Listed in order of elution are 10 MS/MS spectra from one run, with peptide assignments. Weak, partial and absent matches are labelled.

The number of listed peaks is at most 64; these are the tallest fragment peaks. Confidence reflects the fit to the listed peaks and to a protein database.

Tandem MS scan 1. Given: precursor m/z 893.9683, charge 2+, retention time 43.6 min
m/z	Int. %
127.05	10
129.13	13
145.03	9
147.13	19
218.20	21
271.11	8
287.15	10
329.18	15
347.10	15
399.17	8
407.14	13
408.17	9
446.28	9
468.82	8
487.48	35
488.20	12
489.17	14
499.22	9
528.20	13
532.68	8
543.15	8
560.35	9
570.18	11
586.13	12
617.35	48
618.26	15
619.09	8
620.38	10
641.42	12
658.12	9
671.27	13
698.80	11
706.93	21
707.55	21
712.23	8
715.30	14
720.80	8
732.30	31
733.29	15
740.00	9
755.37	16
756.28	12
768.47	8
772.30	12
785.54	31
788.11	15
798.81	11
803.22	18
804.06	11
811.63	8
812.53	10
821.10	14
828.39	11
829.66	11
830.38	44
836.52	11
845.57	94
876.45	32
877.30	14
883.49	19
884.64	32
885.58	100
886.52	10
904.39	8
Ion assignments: 147.13 -> y1+; 218.20 -> y2+; 347.10 -> y3+; 446.28 -> y4+; 560.35 -> y5+; 617.35 -> y6+; 732.30 -> y7+; 803.22 -> y8+; 904.39 -> y9+; 399.17 -> b3+; 528.20 -> b4+; 641.42 -> b5+; 755.37 -> b6+; 883.49 -> b7+; 785.54 -> b14++; 329.18 -> y3-H2O+; 543.15 -> y5-NH3+; 715.30 -> y7-NH3+; 129.13 -> a1+ or y1-H2O+; 884.64 -> p-H2O++; 618.26 -> y6+ isotope; 733.29 -> y7+ isotope; 804.06 -> y8+ isotope
Peptide candidates:
- RIEELNKTAN(deam)GNVEAK (fairly confident, 95%)
Monoisotopic mass: 1785.9221 Da
Precursor mass error: -0.0 ppm
Explained intensity: 36%

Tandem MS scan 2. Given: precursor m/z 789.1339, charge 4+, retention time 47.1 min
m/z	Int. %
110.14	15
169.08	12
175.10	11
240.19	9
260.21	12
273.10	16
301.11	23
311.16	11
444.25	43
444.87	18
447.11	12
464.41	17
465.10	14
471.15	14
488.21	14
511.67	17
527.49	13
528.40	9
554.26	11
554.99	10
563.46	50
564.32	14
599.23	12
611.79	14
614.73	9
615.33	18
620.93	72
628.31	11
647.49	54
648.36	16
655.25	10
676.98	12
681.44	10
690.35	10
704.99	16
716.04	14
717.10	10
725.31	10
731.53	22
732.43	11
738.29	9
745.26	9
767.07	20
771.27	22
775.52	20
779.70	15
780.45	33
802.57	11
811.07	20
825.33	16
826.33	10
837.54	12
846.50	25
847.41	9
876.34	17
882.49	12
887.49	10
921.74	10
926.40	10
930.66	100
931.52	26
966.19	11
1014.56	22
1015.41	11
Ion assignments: 175.10 -> y1+; 738.29 -> y7+; 681.44 -> y14++; 775.52 -> y16++; 811.07 -> y17++; 930.66 -> y20++; 620.93 -> y20+++; 966.19 -> y21++; 1014.56 -> y22++; 301.11 -> b2+; 471.15 -> b4+; 599.23 -> b5+; 563.46 -> b11++; 611.79 -> b12++; 647.49 -> b13++; 731.53 -> b15++; 767.07 -> b16++; 802.57 -> b17++; 273.10 -> a2+; 825.33 -> y8+ or b7+; 926.40 -> y9+ or b8+
Peptide candidates:
- HYGIKPETGAAPAPAAASTSSSSSTSSSSSSKR isolated at M+1 (confident, 99%)
Monoisotopic mass: 3151.5018 Da
Explained intensity: 46%
Protein match: Homeobox protein Hox-D9 (Hoxd9, P28357)
Location: 146-178

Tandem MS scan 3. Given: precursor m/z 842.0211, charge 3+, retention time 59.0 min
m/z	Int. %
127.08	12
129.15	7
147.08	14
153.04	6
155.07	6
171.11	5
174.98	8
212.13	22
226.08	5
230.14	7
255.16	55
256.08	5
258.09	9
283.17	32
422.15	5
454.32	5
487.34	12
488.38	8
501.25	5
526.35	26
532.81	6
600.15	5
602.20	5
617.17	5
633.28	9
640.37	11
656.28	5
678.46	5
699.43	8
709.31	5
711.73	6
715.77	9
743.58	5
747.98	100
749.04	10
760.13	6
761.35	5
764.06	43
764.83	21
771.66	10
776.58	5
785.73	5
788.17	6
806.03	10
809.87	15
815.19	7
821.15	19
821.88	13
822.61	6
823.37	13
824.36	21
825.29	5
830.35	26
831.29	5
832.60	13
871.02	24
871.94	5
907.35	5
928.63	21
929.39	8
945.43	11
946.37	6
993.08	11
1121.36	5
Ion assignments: 174.98 -> y1+; 907.35 -> y8+; 454.32 -> y8++; 699.43 -> y12++; 764.06 -> y13++; 821.15 -> y14++; 871.02 -> y15++; 928.63 -> y16++; 747.98 -> y19+++; 771.66 -> y20+++; 155.07 -> b2+; 212.13 -> b3+; 283.17 -> b4+; 678.46 -> b13-H2O++; 127.08 -> a2+; 255.16 -> a4+; 640.37 -> a7+
Peptide candidates:
- GPGAPC(cam)QDVDEC(cam)SRSPSPC(cam)AYGR isolated at M+1 (confident, 99%)
Monoisotopic mass: 2522.0373 Da
Explained intensity: 48%
Protein match: Latent-transforming growth factor beta-binding protein 4 (Ltbp4, Q8K4G1)
Location: 788-810

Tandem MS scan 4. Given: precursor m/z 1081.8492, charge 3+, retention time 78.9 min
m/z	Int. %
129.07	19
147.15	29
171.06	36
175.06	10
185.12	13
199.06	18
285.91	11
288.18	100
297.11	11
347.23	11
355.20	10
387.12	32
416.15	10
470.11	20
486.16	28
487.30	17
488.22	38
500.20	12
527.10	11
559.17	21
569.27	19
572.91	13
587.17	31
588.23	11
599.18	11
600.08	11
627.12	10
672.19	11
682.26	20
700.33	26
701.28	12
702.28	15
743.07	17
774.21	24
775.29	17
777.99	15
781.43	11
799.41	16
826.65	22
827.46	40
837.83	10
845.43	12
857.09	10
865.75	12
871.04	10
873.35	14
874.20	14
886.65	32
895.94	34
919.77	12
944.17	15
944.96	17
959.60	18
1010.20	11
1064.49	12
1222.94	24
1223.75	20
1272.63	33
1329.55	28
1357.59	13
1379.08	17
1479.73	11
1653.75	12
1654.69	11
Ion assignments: 175.06 -> y1+; 288.18 -> y2+; 500.20 -> y4+; 775.29 -> y6+; 1357.59 -> y12+; 1653.75 -> y15+; 827.46 -> y15++; 895.94 -> y16++; 1222.94 -> y21++; 1272.63 -> y22++; 1329.55 -> y23++; 886.65 -> y23+++; 1379.08 -> y24++; 919.77 -> y24+++; 1479.73 -> y26++; 199.06 -> b2+; 488.22 -> b5+; 700.33 -> b7+; 799.41 -> b8+; 944.17 -> b17++; 355.20 -> b4-H2O+; 470.11 -> b5-H2O+; 569.27 -> b6-H2O+; 682.26 -> b7-H2O+; 781.43 -> b8-H2O+; 171.06 -> a2+; 587.17 -> b6+ or b16+++; 701.28 -> b7+ isotope; 1654.69 -> y15+ isotope
Peptide candidates:
- TPSSDVLVFDYTKHPAKPDPSGEC(cam)N(deam)PDLR (fairly confident, 85%)
- other (doubtful, 15%)
Monoisotopic mass: 3242.5190 Da
Precursor mass error: +2.1 ppm
Explained intensity: 56%
Protein match: Histone-binding protein RBBP7 (Rbbp7, Q60973)
Location: 143-171

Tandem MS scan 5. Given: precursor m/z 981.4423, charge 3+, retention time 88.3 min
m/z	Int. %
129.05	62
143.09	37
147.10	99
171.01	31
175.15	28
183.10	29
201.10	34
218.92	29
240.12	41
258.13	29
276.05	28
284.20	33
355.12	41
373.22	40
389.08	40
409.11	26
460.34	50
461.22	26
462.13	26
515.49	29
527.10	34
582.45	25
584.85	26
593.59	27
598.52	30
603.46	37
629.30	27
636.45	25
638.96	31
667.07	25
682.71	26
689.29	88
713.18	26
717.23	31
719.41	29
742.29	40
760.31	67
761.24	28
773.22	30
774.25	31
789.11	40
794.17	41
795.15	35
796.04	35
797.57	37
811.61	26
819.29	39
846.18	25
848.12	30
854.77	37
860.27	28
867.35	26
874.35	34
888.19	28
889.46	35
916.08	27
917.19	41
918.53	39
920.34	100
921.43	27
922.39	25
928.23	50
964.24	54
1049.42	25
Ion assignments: 147.10 -> y1+; 276.05 -> y2+; 389.08 -> y3+; 460.34 -> y4+; 689.29 -> y6+; 760.31 -> y7+; 920.34 -> y8+; 1049.42 -> y9+; 171.01 -> b2+; 284.20 -> b3+; 713.18 -> b7+; 603.46 -> b11++; 854.77 -> b15++; 129.05 -> y1-H2O+; 258.13 -> y2-H2O+; 143.09 -> a2+; 860.27 -> b8+ or y15-H2O++; 761.24 -> y7+ isotope; 921.43 -> y8+ isotope
Peptide candidates:
- AVIKN(deam)ADM(ox)SEEMQQDSVEC(cam)ATQALEK (fairly confident, 85%)
- AVIKN(deam)ADMSEEM(ox)QQDSVEC(cam)ATQALEK (doubtful, 10%)
Monoisotopic mass: 2941.2991 Da
Precursor mass error: +2.0 ppm
Explained intensity: 37%
Protein match: Dynein light chain 1, cytoplasmic (Dynll1, P63168)
Location: 6-31

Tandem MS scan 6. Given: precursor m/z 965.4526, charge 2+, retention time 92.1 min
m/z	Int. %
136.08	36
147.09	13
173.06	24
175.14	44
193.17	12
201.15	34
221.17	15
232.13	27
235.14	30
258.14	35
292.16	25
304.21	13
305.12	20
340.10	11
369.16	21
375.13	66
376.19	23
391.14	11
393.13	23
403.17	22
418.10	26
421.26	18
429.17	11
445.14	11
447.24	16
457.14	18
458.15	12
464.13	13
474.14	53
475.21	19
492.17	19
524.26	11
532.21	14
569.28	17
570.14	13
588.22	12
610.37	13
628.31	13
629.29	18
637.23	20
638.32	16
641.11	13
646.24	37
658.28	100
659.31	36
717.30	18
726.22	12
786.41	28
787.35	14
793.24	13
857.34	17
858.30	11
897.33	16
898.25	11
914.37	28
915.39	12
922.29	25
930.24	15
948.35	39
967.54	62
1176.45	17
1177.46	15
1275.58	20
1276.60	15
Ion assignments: 175.14 -> y1+; 304.21 -> y2+; 375.13 -> y3+; 658.28 -> y6+; 787.35 -> y7+; 915.39 -> y8+; 1176.45 -> y10+; 1275.58 -> y11+; 201.15 -> b2+; 258.14 -> b3+; 421.26 -> b4+; 492.17 -> b5+; 403.17 -> b4-H2O+; 474.14 -> b5-H2O+; 637.23 -> b6-H2O+; 173.06 -> a2+; 393.13 -> a4+; 136.08 -> Y immonium; 376.19 -> y3+ isotope; 475.21 -> b5-H2O+ isotope; 659.31 -> y6+ isotope; 1177.46 -> y10+ isotope; 1276.60 -> y11+ isotope
Peptide candidates:
- SLGYAYVNFQQ(deam)PADAER (tentative, 45%)
- SLGYAYVN(deam)FQQPADAER (doubtful, 20%)
- SLGYAYVNFQ(deam)QPADAER (doubtful, 20%)

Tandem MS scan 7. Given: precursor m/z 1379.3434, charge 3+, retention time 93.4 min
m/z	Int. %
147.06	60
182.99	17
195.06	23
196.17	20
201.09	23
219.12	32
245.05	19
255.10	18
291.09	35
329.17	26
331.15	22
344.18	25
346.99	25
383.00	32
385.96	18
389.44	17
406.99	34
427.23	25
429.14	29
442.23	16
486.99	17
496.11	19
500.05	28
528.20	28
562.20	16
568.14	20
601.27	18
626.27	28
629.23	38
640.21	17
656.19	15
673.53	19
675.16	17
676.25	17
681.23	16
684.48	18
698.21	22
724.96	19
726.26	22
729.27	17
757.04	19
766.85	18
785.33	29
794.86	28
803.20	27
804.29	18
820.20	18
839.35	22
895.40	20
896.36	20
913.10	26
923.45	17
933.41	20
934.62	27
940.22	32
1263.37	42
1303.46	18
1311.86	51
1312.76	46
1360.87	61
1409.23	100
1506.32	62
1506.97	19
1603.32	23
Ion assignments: 147.06 -> y1+; 346.99 -> y3+; 562.20 -> y5+; 933.41 -> y8+; 673.53 -> y12++; 1263.37 -> y23++; 1311.86 -> y24++; 1360.87 -> y25++; 1409.23 -> y26++; 940.22 -> y26+++; 1506.32 -> y28++; 1603.32 -> y30++; 429.14 -> b4+; 528.20 -> b5+; 629.23 -> b6+; 803.20 -> b8+; 201.09 -> y2-NH3+; 698.21 -> b7-H2O+; 785.33 -> b8-H2O+; 601.27 -> a6+; 329.17 -> y3-H2O+ or y6-H2O++
Peptide candidates:
- ALDEVTSSQPPPPPPPPPPTQEAQ(deam)ETTPSLDEELSKEAK (tentative, 40%)
- ALDEVTSSQPPPPPPPPPPTQ(deam)EAQETTPSLDEELSKEAK (doubtful, 35%)
- other (doubtful, 25%)

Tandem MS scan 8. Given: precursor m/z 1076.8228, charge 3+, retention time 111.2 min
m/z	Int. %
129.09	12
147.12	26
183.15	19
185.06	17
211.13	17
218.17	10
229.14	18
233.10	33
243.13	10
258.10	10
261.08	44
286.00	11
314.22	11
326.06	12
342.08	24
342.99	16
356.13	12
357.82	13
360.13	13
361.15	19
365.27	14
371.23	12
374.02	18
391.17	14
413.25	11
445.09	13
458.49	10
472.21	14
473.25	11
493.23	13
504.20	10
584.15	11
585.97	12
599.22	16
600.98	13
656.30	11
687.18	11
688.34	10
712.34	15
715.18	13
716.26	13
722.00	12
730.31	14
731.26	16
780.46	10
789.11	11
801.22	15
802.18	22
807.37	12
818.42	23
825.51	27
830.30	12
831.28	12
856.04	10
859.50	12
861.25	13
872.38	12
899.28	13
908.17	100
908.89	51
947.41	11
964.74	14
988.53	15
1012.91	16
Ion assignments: 147.12 -> y1+; 218.17 -> y2+; 365.27 -> y3+; 493.23 -> y4+; 656.30 -> y5+; 872.38 -> y7+; 859.50 -> y14++; 908.17 -> y15++; 964.74 -> y16++; 1012.91 -> y17++; 261.08 -> b2+; 360.13 -> b3+; 947.41 -> b8+; 129.09 -> y1-H2O+; 243.13 -> b2-H2O+; 342.08 -> b3-H2O+; 715.18 -> b6-H2O+; 233.10 -> a2+
Peptide candidates:
- EMVEEDVDAALPLPDEDEEDLSEYKFAK isolated at M+2 (confident, 99%)
Monoisotopic mass: 3225.4435 Da
Explained intensity: 36%
Protein match: Unconventional myosin-VIIa (Myo7a, P97479)
Location: 976-1003

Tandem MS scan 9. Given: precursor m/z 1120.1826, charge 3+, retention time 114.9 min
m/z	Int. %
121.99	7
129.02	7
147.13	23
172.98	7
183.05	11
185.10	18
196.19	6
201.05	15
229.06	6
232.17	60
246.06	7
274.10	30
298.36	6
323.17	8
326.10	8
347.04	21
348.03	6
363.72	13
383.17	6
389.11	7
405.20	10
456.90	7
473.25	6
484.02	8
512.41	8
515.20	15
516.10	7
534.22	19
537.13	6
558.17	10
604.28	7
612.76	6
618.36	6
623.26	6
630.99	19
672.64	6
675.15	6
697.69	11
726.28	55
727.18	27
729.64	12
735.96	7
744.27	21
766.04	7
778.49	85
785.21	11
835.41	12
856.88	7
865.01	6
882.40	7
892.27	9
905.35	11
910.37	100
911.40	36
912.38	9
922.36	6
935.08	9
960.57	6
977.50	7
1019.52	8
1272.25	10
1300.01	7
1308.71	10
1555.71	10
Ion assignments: 232.17 -> y2+; 347.04 -> y3+; 515.20 -> y5+; 726.28 -> y8+; 363.72 -> y8++; 910.37 -> y10+; 274.10 -> b2+; 405.20 -> b3+; 534.22 -> b4+; 744.27 -> b6+; 1555.71 -> b17+; 778.49 -> b17++; 892.27 -> y10-H2O+; 865.01 -> y22-H2O++; 246.06 -> a2+; 630.99 -> y14++ or b5+; 727.18 -> y8+ isotope; 911.40 -> y10+ isotope
Peptide candidates:
- SWMEPLPGFPGGAGGGGGSGGGGGGGPGPVPSPGGPAN(deam)GR (fairly confident, 90%)
Monoisotopic mass: 3357.5221 Da
Precursor mass error: +1.1 ppm
Explained intensity: 59%
Protein match: Homeobox protein Hox-D9 (Hoxd9, P28357)
Location: 106-145

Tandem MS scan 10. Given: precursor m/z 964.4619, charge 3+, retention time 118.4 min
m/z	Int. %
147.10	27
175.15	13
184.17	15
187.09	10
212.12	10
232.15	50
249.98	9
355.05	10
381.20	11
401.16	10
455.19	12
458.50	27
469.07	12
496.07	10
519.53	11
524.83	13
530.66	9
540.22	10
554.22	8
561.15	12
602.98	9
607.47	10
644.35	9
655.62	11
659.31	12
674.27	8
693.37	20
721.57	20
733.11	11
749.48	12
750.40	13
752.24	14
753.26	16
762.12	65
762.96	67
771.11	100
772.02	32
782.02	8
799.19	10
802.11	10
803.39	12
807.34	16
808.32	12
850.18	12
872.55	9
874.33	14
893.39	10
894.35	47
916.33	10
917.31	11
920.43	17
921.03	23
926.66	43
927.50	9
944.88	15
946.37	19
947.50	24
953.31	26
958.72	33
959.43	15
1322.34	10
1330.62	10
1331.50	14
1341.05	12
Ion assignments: none made
Peptide candidates: no reliable match

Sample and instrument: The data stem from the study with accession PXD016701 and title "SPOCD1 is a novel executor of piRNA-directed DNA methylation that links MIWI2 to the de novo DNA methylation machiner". Sample source (organism): Mus musculus. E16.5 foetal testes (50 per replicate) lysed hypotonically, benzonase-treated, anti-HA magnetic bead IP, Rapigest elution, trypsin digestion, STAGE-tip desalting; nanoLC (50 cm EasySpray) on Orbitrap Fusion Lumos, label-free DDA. Sample details: material: foetal testis; time: embryonic day 16.5; genotype: Spocd1 HA-tagged (Spocd1HA/+); treatment: benzonase; extract: anti-HA immunoprecipitation. Enzyme used for proteolysis: trypsin. Acquired on Orbitrap Fusion Lumos with HCD. Expect fragment mass errors of up to 0.5 m/z.